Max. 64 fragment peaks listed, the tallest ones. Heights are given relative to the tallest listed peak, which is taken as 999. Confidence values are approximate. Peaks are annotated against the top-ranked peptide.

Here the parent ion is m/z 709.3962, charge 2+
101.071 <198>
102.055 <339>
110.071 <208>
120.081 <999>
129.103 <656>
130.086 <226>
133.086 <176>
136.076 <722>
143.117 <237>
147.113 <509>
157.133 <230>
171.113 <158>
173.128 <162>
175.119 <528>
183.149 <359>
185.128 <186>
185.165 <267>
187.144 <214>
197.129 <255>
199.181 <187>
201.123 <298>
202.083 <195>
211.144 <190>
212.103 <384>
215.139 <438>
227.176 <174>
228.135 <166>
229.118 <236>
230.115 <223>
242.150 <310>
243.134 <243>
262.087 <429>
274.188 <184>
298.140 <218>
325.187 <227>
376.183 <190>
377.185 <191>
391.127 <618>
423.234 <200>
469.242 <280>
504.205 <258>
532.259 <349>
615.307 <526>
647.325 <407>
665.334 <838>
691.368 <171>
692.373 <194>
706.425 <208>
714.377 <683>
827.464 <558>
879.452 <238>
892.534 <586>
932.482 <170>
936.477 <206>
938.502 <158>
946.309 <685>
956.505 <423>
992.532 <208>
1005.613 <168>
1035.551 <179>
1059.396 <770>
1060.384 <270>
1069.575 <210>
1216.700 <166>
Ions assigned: y1+ +R at 175.119, y6+ at 706.425, y8+ +SV at 892.534, y9+ +I at 1005.613, y11+ +PN at 1216.700, b2+ +SN at 202.083, immonium F at 120.081
Call: SNPNISVLTLGFR
How sure: 90%
Chemical formula: C63H104N18O19
Protein: RfbG protein (VC_0245, Q9KVA4)
Location: 62-74
Observed mass: 1416.778 Da

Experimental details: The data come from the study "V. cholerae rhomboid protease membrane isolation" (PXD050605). Organism(s): Vibrio cholerae O1 biovar El Tor str. N16961. Sample details: strain: N16961; material: membrane fraction; fraction: gel band 10. The peptides come from proteins digested with trypsin. These spectra were measured on Orbitrap Fusion Lumos.